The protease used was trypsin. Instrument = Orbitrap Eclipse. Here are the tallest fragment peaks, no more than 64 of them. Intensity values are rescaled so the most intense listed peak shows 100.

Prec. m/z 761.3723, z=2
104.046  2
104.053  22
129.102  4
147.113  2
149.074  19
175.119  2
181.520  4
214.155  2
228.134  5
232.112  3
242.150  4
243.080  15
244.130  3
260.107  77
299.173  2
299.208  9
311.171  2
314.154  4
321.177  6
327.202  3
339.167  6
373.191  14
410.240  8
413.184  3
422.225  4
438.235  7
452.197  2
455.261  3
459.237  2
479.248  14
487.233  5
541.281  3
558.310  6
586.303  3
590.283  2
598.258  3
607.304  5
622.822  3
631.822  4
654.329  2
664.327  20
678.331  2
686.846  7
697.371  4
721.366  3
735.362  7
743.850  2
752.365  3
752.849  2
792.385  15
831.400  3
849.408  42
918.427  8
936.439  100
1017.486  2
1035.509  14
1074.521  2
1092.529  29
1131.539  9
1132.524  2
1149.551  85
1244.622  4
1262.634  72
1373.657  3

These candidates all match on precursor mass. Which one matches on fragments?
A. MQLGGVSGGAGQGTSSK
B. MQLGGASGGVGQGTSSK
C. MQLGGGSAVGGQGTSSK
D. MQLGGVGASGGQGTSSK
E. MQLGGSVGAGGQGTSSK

MQLGGVSGGAGQGTSSK, listed as A.

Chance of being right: 0.99
Fragment annotation: immonium M 104.05 | y(1)-H2O 129.10 | y(1) 147.11 | internal QL-CO 214.16 | internal LGG 228.13 | a(2) 232.11 | internal QL 242.15 | b(2)-NH3 243.08 | internal GVS 244.13 | b(2) 260.11 | internal QLG 299.17 | y(3) 321.18 | internal LGGV 327.20 | b(3) 373.19 | b(4)-NH3 413.18 | y(4) 422.23 | a(5) 459.24 | y(5) 479.25 | b(5) 487.23 | a(6) 558.31 | b(6) 586.30 | y(6)-NH3 590.28 | y(6) 607.30 | y(15)++ 631.82 | y(7) 664.33 | y(16)-H2O++ 686.85 | y(8) 735.36 | p-H2O++ 752.37 | y(9) 792.39 | y(10)-H2O 831.40 | y(10) 849.41 | y(11)-H2O 918.43 | y(11) 936.44 | y(12) 1035.51 | y(13)-H2O 1074.52 | y(13) 1092.53 | y(14)-H2O 1131.54 | y(14)-NH3 1132.52 | y(14) 1149.55 | y(15)-H2O 1244.62 | y(15) 1262.63 | y(16)-NH3 1373.66